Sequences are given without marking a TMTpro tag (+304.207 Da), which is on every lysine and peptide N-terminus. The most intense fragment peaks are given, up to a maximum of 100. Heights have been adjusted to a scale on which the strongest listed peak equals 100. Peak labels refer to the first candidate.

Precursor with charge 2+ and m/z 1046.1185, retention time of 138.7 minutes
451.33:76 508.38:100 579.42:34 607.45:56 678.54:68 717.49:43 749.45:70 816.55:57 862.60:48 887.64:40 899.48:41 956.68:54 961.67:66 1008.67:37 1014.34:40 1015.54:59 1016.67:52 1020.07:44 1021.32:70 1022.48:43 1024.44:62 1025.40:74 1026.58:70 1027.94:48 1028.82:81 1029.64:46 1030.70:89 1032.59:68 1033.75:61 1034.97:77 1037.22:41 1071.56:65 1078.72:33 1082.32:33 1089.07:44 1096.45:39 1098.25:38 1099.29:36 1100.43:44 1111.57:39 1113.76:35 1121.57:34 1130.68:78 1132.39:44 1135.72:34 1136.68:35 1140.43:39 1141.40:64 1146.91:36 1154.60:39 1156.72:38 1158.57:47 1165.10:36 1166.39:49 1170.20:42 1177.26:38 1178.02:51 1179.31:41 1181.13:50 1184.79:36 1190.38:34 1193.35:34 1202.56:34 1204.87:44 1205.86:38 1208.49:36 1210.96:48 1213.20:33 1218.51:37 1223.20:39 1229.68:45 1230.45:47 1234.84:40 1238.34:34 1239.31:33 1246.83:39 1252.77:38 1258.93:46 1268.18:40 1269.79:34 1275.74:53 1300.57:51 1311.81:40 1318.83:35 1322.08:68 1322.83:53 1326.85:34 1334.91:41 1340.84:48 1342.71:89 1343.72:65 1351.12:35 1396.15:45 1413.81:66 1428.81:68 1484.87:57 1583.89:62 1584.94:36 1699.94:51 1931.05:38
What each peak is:
451.33 y1
508.38 y2
607.45 y3
678.54 y4
749.45 y5
862.60 y6
961.67 y7
1204.87 y9
1275.74 y10
1699.94 y14
717.49 b4
816.55 b5
887.64 b6
1015.54 b7
1130.68 b8
1229.68 b9
1342.71 b10
1413.81 b11
1484.87 b12
1583.89 b13
1037.22 precursor-H2O^2
1205.86 y9 13C
1343.72 b10 13C
1584.94 b13 13C
Ranking:
- SPVEVAQDVLAAVGK, 0.99
PTMs: only the fixed ones
Formula: C81[13C]14H161N19[15N]4O28
Calculated monoisotopic mass: 2090.2233 Da
Bonds covered: 12 of 14
Protein: Dehydrogenase/reductase SDR family member 7B (DHRS7B, Q6IAN0)
Position in protein: 268-282
Precursor neutral mass: 2090.222 Da
Residues whose order the peaks leave open: P2-E4

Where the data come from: This sample is of Homo sapiens origin. HEK293T cells were subjected to Torin1 treatment or withdrawal of single amino acids, and newly synthesized proteins were labelled with azidohomoalanine, enriched on streptavidin and quantified by TMTpro 16plex. Sample details: strain: HEK293T; material: cultured cells; extract: AHA-labelled newly synthesized proteins, streptavidin enrichment. Digest: trypsin. Spectra were acquired by CID fragmentation; the instrument was Orbitrap Fusion Lumos. The fragment scans are low resolution (about ±0.5 m/z).